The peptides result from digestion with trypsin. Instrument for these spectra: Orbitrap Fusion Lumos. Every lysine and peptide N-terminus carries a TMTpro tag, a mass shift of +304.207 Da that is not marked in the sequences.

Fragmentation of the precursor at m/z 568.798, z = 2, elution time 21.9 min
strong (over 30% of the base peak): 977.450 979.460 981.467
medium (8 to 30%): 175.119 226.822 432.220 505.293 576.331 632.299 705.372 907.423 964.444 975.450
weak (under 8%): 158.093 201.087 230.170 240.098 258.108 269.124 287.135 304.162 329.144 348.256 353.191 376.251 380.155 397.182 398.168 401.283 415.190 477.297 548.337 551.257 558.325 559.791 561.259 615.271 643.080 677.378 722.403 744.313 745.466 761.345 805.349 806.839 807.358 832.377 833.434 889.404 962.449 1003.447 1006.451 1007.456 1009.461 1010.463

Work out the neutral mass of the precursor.
Multiplying (m/z − 1.00728) by 2 gives a neutral mass of 1135.581 Da.

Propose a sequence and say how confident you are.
{"AEAEQER": "near certain"}

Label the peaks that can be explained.
y1-NH3 (158.09), y1 (175.12), y2-NH3 (287.14), y2 (304.16), int. AEQ (329.14), a1 (348.26), b1 (376.25), y3-NH3 (415.19), y3 (432.22), a2 (477.30), b2 (505.29), a3 (548.34), b3-H2O (558.33), precursor-H2O++ (559.79), y4 (561.26), b3 (576.33), y5-NH3 (615.27), y5 (632.30), a4 (677.38), b4 (705.37), y6-NH3 (744.31), y6 (761.35), b5 (833.43)